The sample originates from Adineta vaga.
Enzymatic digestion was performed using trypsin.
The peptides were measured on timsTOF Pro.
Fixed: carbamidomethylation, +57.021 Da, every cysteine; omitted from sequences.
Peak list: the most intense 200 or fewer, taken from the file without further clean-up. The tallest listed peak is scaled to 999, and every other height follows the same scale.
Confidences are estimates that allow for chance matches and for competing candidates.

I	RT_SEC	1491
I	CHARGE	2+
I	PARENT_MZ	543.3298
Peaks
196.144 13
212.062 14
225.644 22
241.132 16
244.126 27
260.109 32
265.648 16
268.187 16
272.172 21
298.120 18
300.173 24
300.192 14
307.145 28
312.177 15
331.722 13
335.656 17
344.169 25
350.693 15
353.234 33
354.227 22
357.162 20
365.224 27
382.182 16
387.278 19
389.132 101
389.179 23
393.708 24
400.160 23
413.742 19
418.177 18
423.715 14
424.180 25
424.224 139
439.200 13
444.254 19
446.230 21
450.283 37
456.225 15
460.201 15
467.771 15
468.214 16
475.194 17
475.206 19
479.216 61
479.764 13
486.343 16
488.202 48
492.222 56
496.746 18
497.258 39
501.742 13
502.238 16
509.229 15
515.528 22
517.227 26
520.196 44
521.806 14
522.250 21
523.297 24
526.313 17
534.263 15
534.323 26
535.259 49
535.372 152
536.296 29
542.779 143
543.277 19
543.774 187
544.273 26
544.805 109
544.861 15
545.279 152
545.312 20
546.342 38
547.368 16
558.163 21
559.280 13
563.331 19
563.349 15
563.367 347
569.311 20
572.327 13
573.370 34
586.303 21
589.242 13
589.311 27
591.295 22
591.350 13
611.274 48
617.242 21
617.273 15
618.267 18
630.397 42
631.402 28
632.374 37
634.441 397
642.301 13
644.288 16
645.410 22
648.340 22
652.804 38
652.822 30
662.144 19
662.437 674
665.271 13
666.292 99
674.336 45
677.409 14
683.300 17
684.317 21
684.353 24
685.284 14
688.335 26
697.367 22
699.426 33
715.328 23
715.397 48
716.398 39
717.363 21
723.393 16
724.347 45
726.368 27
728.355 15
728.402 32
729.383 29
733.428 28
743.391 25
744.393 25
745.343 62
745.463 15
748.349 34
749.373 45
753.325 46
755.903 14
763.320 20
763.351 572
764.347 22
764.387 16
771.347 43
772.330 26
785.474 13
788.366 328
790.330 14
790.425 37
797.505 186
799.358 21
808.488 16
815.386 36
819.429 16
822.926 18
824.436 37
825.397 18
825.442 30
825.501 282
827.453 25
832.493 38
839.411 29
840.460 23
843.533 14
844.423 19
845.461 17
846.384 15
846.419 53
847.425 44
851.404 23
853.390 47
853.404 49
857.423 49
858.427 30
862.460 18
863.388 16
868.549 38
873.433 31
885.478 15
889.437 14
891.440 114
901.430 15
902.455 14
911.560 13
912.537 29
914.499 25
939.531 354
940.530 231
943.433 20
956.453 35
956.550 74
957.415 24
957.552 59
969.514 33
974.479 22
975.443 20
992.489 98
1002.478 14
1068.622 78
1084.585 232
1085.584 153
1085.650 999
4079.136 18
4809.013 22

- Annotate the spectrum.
  y3 = 424.22, y4 = 523.30, y6 = 733.43, y7 = 832.49, b3 = 353.23, b4 = 450.28, b4^2 = 225.64, b5 = 563.37, b6 = 662.44, b6^2 = 331.72, b7 = 825.50, b8 = 939.53, y2-17 = 244.13, b5-17 = 546.34, b6-17 = 645.41, b7-17 = 808.49, a5 = 535.37, a6 = 634.44, a7 = 797.51, p-18^2 = 534.32, p = 1085.65, b8 iso1 = 940.53

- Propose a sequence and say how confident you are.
  PRVPLVYNK - 99%